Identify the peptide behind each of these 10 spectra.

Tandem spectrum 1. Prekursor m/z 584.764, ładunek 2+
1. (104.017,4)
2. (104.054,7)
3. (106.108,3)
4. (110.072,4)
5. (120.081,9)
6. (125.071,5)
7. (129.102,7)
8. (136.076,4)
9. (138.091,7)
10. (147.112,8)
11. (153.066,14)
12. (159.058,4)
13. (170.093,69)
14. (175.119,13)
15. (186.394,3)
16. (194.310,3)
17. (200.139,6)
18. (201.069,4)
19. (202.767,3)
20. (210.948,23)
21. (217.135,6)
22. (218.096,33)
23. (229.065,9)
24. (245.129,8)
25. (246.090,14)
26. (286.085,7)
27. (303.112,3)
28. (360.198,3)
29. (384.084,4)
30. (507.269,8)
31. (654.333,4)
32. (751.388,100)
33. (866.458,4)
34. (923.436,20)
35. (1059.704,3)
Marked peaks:
104.05,immonium M
120.08,immonium F
175.12,y1
217.14,int. PF-CO
218.10,a2
229.07,b2-NH3
245.13,int. PF
246.09,b2
286.09,b3-NH3
303.11,b3
360.20,y3
507.27,y4
654.33,y5
751.39,y6
923.44,y8
Plausible peptides: {"NMGDPFFANR": "99%"}
Protein: Probable N-acetyl-alpha-D-glucosaminyl L-malate deacetylase 2 (bshB2, O31857)

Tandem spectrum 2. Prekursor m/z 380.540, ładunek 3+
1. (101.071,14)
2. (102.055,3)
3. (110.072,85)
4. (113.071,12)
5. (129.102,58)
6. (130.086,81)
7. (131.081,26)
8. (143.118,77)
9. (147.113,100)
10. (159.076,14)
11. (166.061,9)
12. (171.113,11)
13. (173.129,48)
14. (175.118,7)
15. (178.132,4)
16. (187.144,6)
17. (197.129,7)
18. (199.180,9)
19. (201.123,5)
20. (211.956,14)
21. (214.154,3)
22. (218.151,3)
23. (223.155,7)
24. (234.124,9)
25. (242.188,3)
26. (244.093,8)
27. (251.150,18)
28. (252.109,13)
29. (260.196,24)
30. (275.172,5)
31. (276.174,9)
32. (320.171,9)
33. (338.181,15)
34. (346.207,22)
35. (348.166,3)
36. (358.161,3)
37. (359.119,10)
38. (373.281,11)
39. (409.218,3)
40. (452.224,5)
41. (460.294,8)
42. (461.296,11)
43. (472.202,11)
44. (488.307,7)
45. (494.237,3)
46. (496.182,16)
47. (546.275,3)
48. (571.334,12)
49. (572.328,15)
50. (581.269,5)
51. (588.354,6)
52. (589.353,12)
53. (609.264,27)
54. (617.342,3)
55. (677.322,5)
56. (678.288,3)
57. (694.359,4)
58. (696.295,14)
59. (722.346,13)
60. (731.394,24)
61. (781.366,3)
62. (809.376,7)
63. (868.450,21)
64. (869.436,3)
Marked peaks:
102.06,immonium E
110.07,immonium H
129.10,y1-H2O
130.09,y1-NH3
131.08,a2
147.11,y1
159.08,b2
187.14,y3++
260.20,y2
320.17,int. SLH-H2O
338.18,int. SLH
358.16,int. EDL
359.12,int. NED
373.28,y3
409.22,b4
452.22,int. SLHN
472.20,int. NEDL
488.31,y4
494.24,int. LHNE
731.39,y6
868.45,y7
Plausible peptides: {"ASLHNEDLIK": "99%"}
Protein: DNA ligase (ligA, O31498)

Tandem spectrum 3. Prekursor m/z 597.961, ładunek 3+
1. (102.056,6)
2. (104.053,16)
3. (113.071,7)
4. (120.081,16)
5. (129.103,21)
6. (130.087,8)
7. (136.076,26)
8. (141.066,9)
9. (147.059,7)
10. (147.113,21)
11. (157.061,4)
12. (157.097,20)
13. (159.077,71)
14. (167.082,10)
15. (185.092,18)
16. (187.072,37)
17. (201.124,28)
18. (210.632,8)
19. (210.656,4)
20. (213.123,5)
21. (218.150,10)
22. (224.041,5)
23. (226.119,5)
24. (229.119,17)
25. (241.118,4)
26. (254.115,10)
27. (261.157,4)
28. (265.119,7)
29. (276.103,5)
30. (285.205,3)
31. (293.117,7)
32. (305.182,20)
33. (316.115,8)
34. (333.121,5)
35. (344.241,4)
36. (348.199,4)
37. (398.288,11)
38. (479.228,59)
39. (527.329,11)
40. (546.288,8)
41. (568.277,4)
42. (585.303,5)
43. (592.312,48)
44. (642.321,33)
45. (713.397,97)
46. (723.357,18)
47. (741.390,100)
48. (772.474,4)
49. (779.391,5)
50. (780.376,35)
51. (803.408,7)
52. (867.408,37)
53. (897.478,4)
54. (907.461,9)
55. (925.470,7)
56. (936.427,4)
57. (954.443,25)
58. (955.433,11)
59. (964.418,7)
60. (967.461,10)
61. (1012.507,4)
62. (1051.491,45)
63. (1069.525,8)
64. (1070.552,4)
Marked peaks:
102.06,immonium E
104.05,immonium M
129.10,y1-H2O
130.09,y1-NH3
147.11,y1
157.10,int. GV
159.08,a2
167.08,int. PS-H2O
185.09,int. PS
187.07,b2
201.12,y2-NH3
218.15,y2
276.10,int. SGM
305.18,y3
316.12,b3
333.12,int. C[+71.0371]SA
479.23,y4
568.28,b5-NH3
585.30,b5
592.31,y5
642.32,b6
713.40,a7
723.36,y6
741.39,b7
780.38,y7
803.41,y15++
867.41,y8
897.48,a9
907.46,b9-H2O
925.47,b9
936.43,y9-H2O
954.44,y9
1012.51,b10
1051.49,y10
1069.53,b11
Plausible peptides: {"DAELRGVPSSGMIC[+71.0371]SAK": "90%"}
Protein: Putative tRNA-binding protein YtpR (ytpR, O34943)

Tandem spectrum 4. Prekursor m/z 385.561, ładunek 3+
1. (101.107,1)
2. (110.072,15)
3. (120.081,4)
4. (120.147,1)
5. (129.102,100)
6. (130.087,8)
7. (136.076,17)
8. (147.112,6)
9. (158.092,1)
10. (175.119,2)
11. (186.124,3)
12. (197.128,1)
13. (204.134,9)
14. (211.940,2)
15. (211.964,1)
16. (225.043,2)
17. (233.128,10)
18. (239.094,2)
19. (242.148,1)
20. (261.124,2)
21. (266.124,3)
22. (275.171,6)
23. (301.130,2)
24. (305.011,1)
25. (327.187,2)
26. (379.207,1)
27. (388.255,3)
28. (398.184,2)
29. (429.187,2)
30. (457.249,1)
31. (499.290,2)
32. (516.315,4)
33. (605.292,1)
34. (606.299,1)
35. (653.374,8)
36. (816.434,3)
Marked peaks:
101.11,immonium K
110.07,immonium H
129.10,y1-H2O
130.09,y1-NH3
136.08,immonium Y
147.11,y1
186.12,y2-H2O
204.13,y2
242.15,int. IAG
275.17,y3
327.19,y6++
379.21,int. HQI
388.26,y4
398.18,int. PYH
429.19,int. YHQ
457.25,y8++
499.29,y5-NH3
516.32,y5
653.37,y6
816.43,y7
Plausible peptides: {"IKPYHQIAGK": "99%"}
Protein: D-3-phosphoglycerate dehydrogenase (serA, P35136)

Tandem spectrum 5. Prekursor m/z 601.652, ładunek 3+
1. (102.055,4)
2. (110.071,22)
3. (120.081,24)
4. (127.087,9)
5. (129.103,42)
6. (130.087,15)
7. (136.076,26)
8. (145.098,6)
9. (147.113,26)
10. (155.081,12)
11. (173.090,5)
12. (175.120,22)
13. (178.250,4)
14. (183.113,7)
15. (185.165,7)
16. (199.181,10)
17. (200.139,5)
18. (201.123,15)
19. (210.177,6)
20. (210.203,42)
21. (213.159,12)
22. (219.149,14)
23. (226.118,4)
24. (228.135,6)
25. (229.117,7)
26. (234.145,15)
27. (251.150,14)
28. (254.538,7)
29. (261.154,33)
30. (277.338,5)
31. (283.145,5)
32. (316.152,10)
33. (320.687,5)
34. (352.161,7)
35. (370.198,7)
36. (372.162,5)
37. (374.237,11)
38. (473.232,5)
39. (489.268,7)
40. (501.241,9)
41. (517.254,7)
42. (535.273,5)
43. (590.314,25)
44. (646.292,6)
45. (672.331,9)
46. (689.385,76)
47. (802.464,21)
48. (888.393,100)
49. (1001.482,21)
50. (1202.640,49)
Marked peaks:
102.06,immonium E
110.07,immonium H
129.10,y1-H2O
130.09,y1-NH3
147.11,y1
183.11,int. VT-H2O
185.17,int. IV-CO
200.14,int. NL-CO
201.12,int. VT
213.16,int. IV
228.14,int. NL
229.12,int. DI
251.15,b2
261.15,y2
316.15,int. VTD
352.16,b6++
370.20,b3-H2O
374.24,y3
489.27,y4
501.24,b9++
517.25,b4
590.31,y5
646.29,b5
689.39,y6
802.46,y7
888.39,b8
1001.48,b9
Plausible peptides: {"HLHEEGANLIVTDINK": "99%"}
Protein: Leucine dehydrogenase (yqiT, P54531)

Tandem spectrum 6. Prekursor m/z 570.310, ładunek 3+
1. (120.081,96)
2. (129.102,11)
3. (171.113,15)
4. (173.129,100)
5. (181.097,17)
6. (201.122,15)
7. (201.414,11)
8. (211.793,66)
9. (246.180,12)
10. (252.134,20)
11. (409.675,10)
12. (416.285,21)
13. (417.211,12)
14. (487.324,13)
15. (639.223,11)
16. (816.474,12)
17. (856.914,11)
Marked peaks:
120.08,immonium F
129.10,y1-H2O
171.11,int. GI
173.13,a2
201.12,b2
246.18,y2
416.29,y4
417.21,int. PTAF
487.32,y5
816.47,y8
Plausible peptides: {"TVPTAFEFTDIAGIVK": "90%"}
Protein: Ribosome-binding ATPase YchF (ychF, P37518)

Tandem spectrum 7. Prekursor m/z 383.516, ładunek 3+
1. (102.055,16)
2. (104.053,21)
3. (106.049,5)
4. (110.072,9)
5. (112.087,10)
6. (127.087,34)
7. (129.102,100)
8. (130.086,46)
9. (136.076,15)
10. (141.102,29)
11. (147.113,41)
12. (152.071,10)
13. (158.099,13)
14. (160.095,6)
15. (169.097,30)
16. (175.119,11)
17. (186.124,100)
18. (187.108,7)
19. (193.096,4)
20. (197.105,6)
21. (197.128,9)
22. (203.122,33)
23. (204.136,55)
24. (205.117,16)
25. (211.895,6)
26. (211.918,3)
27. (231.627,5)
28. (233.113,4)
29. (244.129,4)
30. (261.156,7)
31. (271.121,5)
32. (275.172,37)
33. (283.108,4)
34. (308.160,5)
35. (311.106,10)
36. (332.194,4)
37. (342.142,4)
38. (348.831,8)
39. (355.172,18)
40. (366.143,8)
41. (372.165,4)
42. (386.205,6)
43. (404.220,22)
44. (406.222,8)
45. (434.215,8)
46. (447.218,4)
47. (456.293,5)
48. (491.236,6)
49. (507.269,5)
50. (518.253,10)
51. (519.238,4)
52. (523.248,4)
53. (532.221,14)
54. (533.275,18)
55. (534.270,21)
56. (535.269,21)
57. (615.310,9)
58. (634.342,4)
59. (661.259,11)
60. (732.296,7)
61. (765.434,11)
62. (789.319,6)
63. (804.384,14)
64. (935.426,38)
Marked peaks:
102.06,immonium E
104.05,immonium M
112.09,immonium R-NH3
129.10,y1-H2O
130.09,y1-NH3
147.11,y1
186.12,a2
187.11,y2-NH3
204.14,y2
275.17,y3
386.21,y4-H2O
404.22,y4
519.24,y5
532.22,int. MRED
804.38,y7
935.43,y8
Plausible peptides: {"NVMREDEAGK": "99%"}
Protein: Glutamyl-tRNA(Gln) amidotransferase subunit C (gatC, O06492)

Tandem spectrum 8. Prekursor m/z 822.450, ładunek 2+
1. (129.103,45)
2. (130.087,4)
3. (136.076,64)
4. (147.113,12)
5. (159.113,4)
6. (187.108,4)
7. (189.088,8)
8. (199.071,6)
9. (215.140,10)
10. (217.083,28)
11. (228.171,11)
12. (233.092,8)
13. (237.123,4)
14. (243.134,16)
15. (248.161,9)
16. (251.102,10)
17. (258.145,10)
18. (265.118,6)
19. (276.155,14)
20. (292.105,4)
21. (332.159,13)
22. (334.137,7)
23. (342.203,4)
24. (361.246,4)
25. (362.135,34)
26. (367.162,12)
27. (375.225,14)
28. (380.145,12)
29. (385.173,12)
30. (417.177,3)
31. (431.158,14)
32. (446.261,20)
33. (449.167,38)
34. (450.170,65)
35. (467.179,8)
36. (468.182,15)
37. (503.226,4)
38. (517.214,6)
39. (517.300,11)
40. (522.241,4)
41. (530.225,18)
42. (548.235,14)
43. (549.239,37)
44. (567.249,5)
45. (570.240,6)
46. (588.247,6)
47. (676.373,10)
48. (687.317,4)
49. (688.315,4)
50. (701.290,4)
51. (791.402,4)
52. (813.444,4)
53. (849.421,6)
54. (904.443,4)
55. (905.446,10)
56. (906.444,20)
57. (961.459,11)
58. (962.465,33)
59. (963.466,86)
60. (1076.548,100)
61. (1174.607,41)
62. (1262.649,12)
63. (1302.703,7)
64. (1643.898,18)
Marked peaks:
129.10,y1-H2O
130.09,y1-NH3
147.11,y1
215.14,a2
243.13,b2
248.16,y2
342.20,b3
361.25,y3
813.44,precursor-H2O++
1174.61,y10
1302.70,y11
1643.90,precursor
Plausible peptides: {"EIVKPMDEEVIITK": "90%"}
Protein: Uncharacterized isochorismatase family protein YrdC (yrdC, O07081)

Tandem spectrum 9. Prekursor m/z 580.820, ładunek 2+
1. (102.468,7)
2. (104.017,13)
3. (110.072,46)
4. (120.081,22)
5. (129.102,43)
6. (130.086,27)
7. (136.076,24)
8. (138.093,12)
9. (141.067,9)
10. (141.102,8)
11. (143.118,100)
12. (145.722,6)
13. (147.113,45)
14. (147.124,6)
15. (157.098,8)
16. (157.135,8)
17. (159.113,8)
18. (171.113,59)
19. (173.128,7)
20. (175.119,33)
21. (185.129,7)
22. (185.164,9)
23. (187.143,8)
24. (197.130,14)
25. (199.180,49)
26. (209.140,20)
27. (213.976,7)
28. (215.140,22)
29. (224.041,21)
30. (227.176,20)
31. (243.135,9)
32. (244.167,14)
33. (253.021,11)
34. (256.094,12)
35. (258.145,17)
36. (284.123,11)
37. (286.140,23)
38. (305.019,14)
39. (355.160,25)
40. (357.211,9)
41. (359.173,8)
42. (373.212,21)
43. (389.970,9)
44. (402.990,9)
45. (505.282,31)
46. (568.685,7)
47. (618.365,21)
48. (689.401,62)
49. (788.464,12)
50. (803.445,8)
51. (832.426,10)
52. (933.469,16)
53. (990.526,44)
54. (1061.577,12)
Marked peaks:
129.10,y1-H2O
130.09,y1-NH3
143.12,a2
147.11,y1
157.14,int. AL-CO
171.11,b2
185.13,int. AL
258.15,a3
286.14,b3
355.16,b4-H2O
357.21,y3-NH3
359.17,int. LMN
505.28,y4
618.37,y5
689.40,y6
788.46,y7
990.53,y9
1061.58,y10
Plausible peptides: {"VADSVALMNLK": "99%"}
Protein: Lipoyl synthase (lipA, O32129)

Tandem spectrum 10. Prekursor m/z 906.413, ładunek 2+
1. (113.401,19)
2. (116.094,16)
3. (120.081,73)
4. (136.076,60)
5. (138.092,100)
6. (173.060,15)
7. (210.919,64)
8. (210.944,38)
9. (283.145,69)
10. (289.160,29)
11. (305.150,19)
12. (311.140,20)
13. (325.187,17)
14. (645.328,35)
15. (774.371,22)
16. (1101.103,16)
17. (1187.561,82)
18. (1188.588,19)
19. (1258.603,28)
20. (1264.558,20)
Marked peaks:
120.08,immonium F
136.08,immonium Y
283.15,a2
289.16,y2
311.14,b2
645.33,y5
774.37,y6
1187.56,y10
1258.60,y11
Plausible peptides: {"FYDQAGNEIEDLQNR": "90%"}
Protein: Probable metallophosphoesterase YsnB (ysnB, P94559)

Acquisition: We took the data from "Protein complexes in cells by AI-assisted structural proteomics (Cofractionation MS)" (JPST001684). The biological material was derived from Bacillus subtilis subsp. subtilis str. 168. The protein sample was treated with trypsin for digestion. The peptides were measured on Q Exactive.